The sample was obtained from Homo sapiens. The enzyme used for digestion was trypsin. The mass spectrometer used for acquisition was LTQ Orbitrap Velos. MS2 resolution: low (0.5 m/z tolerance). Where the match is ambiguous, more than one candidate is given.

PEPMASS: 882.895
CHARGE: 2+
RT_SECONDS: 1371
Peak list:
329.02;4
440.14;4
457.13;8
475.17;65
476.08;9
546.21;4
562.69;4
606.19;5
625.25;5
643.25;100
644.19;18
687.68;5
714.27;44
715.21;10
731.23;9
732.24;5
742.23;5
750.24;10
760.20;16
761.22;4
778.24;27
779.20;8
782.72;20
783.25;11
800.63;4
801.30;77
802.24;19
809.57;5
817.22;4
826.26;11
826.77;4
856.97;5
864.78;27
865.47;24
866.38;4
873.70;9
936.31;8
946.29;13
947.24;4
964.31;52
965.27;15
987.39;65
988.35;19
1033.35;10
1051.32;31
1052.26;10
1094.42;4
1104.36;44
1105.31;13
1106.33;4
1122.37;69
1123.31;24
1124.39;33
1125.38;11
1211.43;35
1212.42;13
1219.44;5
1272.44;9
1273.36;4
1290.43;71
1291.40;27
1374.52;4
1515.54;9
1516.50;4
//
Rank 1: LSCSYSHWSAPAPQCK
Confidence: 99%
PTMs: none | Chemical formula: C77H113N21O23S2 | Theoretical neutral mass: 1763.7760 Da | Explained intensity: 91% | From protein: C4b-binding protein alpha chain (C4BPA, P04003) | Position in protein: 466-481 | Taxon: Homo sapiens | Order not shown by the fragments: P13-Q14, C15-K16
Fragment assignments: y4 = 475.17, y5 = 546.21, y6 = 643.25, y7 = 714.27, y8 = 801.30, y9 = 987.39, y10 = 1124.39, y10++ = 562.69, y11 = 1211.43, y11++ = 606.19, y12 = 1374.52, y12++ = 687.68, y13++ = 731.23, y14++ = 782.72, y15++ = 826.26, b7 = 778.24, b8 = 964.31, b9 = 1051.32, b10 = 1122.37, b11 = 1219.44, b12 = 1290.43, b14 = 1515.54, y4-H2O = 457.13, y6-H2O = 625.25, y15-H2O++ = 817.22, b7-H2O = 760.20, b8-H2O = 946.29, b9-H2O = 1033.35, b10-H2O = 1104.36, b12-H2O = 1272.44, a7 = 750.24, a8 = 936.31, a10 = 1094.42, parent-H2O++ = 873.70, y4 isotope = 476.08, y6 isotope = 644.19, y7 isotope = 715.21, b7 isotope = 779.20, y8 isotope = 802.24, b8-H2O isotope = 947.24, b8 isotope = 965.27, y9 isotope = 988.35, b9 isotope = 1052.26, b10-H2O isotope = 1105.31, b10 isotope = 1123.31, y10 isotope = 1125.38, y11 isotope = 1212.42, b12-H2O isotope = 1273.36, b12 isotope = 1291.40, b14 isotope = 1516.50